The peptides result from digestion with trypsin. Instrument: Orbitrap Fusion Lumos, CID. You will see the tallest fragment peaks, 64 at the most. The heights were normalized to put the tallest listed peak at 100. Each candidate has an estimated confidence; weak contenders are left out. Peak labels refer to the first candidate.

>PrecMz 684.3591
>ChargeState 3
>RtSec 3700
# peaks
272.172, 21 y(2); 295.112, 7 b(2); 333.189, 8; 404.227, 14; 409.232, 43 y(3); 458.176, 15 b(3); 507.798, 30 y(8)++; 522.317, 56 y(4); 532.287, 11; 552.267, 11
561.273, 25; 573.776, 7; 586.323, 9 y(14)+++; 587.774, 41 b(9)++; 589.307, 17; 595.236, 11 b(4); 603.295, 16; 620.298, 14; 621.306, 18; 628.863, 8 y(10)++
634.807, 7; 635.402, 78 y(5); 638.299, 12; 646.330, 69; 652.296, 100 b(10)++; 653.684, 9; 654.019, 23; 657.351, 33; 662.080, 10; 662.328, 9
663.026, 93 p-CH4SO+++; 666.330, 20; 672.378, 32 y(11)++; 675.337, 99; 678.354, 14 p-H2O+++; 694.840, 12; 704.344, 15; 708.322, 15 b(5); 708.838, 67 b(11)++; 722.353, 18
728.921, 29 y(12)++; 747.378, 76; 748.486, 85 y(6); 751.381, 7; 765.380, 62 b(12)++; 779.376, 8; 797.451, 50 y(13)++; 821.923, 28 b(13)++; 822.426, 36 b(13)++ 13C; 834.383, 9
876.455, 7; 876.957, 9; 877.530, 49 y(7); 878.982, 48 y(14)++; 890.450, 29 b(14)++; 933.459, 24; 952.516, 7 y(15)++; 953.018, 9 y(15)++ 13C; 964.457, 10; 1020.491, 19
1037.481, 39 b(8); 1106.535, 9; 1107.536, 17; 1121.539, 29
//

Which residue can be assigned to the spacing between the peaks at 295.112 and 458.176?
Observed 163.064, residue mass 163.063, matched to tyrosine (Y).

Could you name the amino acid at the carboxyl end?
That is arginine (R).

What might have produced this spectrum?
  M(+15.99)FYHISLEHEILLHPR (confidence 99%)